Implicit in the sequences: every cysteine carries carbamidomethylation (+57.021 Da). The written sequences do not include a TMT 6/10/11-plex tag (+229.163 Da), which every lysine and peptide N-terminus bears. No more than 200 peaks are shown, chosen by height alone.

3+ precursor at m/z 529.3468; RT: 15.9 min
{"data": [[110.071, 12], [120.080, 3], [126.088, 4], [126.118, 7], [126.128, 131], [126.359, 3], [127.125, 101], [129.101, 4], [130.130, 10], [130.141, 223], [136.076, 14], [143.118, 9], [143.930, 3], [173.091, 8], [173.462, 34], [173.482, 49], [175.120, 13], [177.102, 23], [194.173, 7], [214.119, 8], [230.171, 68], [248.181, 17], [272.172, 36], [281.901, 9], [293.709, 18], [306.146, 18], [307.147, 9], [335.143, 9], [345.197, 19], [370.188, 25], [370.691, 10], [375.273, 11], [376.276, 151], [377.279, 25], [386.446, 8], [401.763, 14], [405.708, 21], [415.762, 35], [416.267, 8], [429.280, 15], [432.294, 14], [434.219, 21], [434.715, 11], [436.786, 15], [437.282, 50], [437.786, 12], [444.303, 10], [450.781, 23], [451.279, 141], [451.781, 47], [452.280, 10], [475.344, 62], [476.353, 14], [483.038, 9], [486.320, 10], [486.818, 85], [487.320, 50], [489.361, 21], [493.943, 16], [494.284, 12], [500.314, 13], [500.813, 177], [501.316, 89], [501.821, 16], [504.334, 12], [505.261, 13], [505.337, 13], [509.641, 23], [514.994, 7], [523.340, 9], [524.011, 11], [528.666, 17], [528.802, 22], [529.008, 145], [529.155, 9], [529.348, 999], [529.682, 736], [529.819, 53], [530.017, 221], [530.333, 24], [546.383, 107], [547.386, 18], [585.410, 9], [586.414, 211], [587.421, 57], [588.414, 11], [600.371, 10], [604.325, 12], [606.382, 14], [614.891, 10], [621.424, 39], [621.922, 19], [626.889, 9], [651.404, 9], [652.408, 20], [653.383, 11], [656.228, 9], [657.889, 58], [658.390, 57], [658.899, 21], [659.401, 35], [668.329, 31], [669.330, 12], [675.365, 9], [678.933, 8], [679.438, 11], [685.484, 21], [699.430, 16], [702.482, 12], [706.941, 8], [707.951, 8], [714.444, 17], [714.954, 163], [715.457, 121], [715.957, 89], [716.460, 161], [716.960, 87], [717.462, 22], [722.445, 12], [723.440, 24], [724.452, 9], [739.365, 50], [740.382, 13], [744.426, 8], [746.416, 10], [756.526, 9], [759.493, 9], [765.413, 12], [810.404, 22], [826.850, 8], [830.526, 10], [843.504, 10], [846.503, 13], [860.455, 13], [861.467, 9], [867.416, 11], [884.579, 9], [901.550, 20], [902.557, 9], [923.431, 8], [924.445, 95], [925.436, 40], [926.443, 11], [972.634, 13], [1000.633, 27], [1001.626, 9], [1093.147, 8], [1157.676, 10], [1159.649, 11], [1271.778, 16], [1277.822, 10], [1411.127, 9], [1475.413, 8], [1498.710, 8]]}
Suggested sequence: DKQAVPLK
How sure: 0.99
Mods: only the fixed ones; Molecular formula: C64[13C]12H131N14[15N]3O18; Matched intensity: 56%; Protein match: peptidylprolyl isomerase (CHLRE_03g189800v5, A8IRU6); Residues: 175-182; Protein's organism: Chlamydomonas reinhardtii; Neutral mass: 1585.019 Da; Residues the ladder does not order: none
Explained peaks:
126.118	reporter
126.128	reporter
127.125	reporter
130.130	reporter
130.141	reporter
230.171	tag ion
293.709	y3²⁺
345.197	b1
376.276	y1
377.279	y1+i
415.762	b3²⁺
416.267	b3²⁺+i
451.279	b4²⁺
451.781	b4²⁺+i
452.280	b4²⁺+2i
489.361	y2
500.813	b5²⁺
501.316	b5²⁺+i
501.821	b5²⁺+2i
523.340	p-H2O³⁺
529.348	p³⁺
529.682	p³⁺+i
530.017	p³⁺+2i
586.414	y3
587.421	y3+i
621.424	y7²⁺
621.922	y7²⁺+i
685.484	y4
756.526	y5
830.526	b3
884.579	y6
901.550	b4
902.557	b4+i
1000.633	b5

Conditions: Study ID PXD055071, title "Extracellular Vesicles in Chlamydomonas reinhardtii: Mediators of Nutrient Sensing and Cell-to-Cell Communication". Source organism: Chlamydomonas reinhardtii. Sample details: material: extracellular vesicles from culture medium. Proteolysis was carried out with trypsin. MS2 spectra: HCD, acquired on Orbitrap Fusion.